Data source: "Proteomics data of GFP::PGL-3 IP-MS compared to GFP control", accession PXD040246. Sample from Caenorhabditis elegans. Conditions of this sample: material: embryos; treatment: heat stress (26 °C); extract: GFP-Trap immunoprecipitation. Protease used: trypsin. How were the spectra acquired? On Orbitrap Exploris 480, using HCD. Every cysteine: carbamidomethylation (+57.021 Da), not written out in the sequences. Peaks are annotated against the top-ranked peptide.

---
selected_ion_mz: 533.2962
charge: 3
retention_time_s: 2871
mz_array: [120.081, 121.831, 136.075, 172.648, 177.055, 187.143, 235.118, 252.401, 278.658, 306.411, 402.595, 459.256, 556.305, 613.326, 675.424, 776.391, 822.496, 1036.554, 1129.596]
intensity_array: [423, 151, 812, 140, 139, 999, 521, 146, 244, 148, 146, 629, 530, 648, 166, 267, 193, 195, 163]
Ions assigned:
459.256	y5
556.305	y6
278.658	y6(2+)
613.326	y7
776.391	y8
1036.554	y10
675.424	b6
822.496	b7
187.143	a2
235.118	int PH
120.081	F immonium
136.075	Y immonium
First choice: TLPHLLFYGPPGTGK
ID confidence: good
Runners-up: none
Modifications: none | Molecular formula: C77H116N18O19 | Theoretical neutral mass: 1596.8664 Da | Mass error: +0.2 ppm | Backbone bonds with an ion: 6 of 14 | Source protein: Probable replication factor C subunit 5 (F44B9.8, P34429) | Position in protein: 61-75 | Protein's organism: Caenorhabditis elegans | Precursor neutral mass: 1596.867 Da